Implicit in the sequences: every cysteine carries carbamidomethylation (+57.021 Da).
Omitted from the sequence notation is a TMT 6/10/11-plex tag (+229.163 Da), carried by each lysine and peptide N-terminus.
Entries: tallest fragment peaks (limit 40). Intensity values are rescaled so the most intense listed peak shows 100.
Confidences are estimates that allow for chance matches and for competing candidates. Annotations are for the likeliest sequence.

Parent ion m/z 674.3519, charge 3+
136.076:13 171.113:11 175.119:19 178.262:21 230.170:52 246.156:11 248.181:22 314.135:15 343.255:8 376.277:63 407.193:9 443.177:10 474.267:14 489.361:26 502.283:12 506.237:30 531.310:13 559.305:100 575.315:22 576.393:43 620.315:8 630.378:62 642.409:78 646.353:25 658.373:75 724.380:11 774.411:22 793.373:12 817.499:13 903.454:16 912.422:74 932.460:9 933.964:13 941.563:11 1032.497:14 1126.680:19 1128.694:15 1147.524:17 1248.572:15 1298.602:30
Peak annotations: y1 = 175.119; y2 = 246.156; b8²⁺ = 724.380; tag ion = 230.170
What it could be:
1) DMNEKELEAQEAR | 90%
Modified residues: only the fixed ones; Formula: C78[13C]8H143N21[15N]2O30S; Calculated monoisotopic mass: 2020.0301 Da; Precursor mass error: +1.9 ppm; Order not shown by the fragments: D1-E8, A9-E11

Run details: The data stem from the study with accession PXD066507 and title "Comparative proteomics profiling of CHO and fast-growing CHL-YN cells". organism=Cricetulus griseus. Sample conditions: tmt channels: CHO-K1-IgG cells, CHL-YN-IgG cells, lung tissue (triplicates); fraction: 24. The enzyme used for digestion was trypsin. Instrument and fragmentation method: Orbitrap Fusion Lumos, HCD.